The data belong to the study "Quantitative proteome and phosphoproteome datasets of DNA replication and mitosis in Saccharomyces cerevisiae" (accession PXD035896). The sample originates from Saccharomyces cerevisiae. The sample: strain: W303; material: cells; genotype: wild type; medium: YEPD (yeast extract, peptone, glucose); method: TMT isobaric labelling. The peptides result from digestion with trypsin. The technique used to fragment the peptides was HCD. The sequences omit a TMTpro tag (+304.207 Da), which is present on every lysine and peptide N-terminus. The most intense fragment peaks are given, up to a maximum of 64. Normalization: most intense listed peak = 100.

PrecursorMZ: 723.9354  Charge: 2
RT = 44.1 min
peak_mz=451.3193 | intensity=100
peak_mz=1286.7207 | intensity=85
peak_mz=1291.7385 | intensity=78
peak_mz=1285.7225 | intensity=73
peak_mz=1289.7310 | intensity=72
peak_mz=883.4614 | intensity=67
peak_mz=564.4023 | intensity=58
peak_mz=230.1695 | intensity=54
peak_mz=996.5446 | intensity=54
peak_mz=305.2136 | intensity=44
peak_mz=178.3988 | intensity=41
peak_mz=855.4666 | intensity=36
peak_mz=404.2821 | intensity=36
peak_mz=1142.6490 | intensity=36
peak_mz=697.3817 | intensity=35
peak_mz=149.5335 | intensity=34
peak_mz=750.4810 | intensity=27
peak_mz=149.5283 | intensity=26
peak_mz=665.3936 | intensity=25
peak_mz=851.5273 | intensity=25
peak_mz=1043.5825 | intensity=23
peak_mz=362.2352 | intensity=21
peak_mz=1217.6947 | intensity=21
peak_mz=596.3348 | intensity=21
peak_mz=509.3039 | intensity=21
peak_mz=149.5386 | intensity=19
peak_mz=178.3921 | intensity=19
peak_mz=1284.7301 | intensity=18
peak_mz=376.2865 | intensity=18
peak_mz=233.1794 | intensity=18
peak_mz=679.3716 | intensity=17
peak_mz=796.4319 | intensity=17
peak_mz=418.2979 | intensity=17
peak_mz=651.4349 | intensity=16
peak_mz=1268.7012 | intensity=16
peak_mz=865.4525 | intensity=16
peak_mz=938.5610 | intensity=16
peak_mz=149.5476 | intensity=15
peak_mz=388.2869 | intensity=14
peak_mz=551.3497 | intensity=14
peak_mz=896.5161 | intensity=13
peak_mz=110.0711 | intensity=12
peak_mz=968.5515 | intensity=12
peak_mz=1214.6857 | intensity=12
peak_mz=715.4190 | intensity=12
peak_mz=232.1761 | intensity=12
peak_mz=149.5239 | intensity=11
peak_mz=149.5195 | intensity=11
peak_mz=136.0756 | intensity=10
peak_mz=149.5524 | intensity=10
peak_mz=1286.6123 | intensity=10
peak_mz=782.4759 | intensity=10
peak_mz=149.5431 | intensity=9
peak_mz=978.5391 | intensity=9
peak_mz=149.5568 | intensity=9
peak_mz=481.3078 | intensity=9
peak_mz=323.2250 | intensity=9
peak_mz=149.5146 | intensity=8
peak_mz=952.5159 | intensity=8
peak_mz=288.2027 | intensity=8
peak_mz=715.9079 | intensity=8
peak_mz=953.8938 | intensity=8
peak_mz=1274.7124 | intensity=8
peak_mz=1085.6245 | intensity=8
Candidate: VFNMSLK
P(correct): 99%
Theoretical neutral mass: 1445.8562 Da | Precursor mass error: +0.1 ppm | Share of listed intensity explained: 36% | Bonds covered: 6 of 6 | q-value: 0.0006 | From protein: rRNA biogenesis protein RRP5 (RRP5, Q05022) | Location: 763-769 | Taxon: Saccharomyces cerevisiae | Measured neutral mass: 1445.856 Da
Fragment annotation:
451.3193,y1
883.4614,b5
564.4023,y2
996.5446,b6
305.2136,intact tag
855.4666,a5
404.2821,b1
665.3936,b3
1043.5825,y6
376.2865,a1
796.4319,b4
651.4349,y3
865.4525,b5-H2O
551.3497,b2
896.5161,y5
968.5515,a6
715.4190,precursor-NH3^2
782.4759,y4
978.5391,b6-H2O